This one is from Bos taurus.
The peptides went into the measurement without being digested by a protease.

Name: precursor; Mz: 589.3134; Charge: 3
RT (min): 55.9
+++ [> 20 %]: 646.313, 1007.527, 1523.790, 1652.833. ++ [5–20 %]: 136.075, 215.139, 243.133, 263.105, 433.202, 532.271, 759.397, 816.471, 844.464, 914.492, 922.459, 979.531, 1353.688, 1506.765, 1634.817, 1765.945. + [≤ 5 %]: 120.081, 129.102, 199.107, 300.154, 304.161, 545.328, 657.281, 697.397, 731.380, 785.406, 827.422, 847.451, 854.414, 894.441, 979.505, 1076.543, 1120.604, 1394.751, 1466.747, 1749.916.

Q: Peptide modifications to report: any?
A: No, none.

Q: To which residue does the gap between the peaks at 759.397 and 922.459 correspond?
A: The gap amounts to 163.062; the matching residue is tyrosine (Y) at residue mass 163.063.

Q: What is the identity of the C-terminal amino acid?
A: The residue is glutamate (E).

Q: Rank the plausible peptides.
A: LEGIRQFYINVERE [very high, 99%]

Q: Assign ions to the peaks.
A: Imm-F = 120.081 | Imm-Y = 136.075 | a2 = 215.139 | b2 = 243.133 | b3 = 300.154 | y2 = 304.161 | y3 = 433.202 | y4 = 532.271 | y5 = 646.313 | b6 = 697.397 | y6 = 759.397 | a7 = 816.471 | b7 = 844.464 | y7 = 922.459 | a8 = 979.531 | b8 = 1007.527 | b9 = 1120.604 | y10 = 1353.688 | y12-NH3 = 1506.765 | y12 = 1523.790 | y13-H2O = 1634.817 | y13 = 1652.833